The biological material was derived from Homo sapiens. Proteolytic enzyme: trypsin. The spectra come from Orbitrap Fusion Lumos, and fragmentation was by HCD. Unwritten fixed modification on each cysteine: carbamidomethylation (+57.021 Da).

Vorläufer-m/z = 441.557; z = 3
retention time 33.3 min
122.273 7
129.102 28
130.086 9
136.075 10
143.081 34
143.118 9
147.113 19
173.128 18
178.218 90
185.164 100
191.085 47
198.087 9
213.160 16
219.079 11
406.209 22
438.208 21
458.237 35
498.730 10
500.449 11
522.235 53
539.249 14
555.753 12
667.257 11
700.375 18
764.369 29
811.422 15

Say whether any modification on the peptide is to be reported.
Yes, namely a diglycine remnant of ubiquitin on K6 and oxidation on M10.

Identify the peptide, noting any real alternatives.
VISMQK(gg)GGNM(ox)K
Reliability: confident, 99%

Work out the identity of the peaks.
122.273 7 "n/a"
129.102 28 "y1-H2O"
130.086 9 "y1-NH3"
136.075 10 "n/a"
143.081 34 "n/a"
143.118 9 "n/a"
147.113 19 "y1"
173.128 18 "n/a"
178.218 90 "n/a"
185.164 100 "a2"
191.085 47 "SM-CO internal"
198.087 9 "n/a"
213.160 16 "b2"
219.079 11 "SM internal"
406.209 22 "n/a"
438.208 21 "y7-NH3^2"
458.237 35 "b8^2"
498.730 10 "n/a"
500.449 11 "n/a"
522.235 53 "y5"
539.249 14 "n/a"
555.753 12 "y9^2"
667.257 11 "n/a"
700.375 18 "y6-CH4SO"
764.369 29 "y6"
811.422 15 "n/a"

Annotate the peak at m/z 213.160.
Assignment for m/z 213.160: b2, i.e. the first 2 residues (VI), charge 1+.

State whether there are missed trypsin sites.
Count: 0.

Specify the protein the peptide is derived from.
Creatine kinase B-type (CKB, P12277), residues 237 to 247.

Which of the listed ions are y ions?
y1, y5, y6 and y9.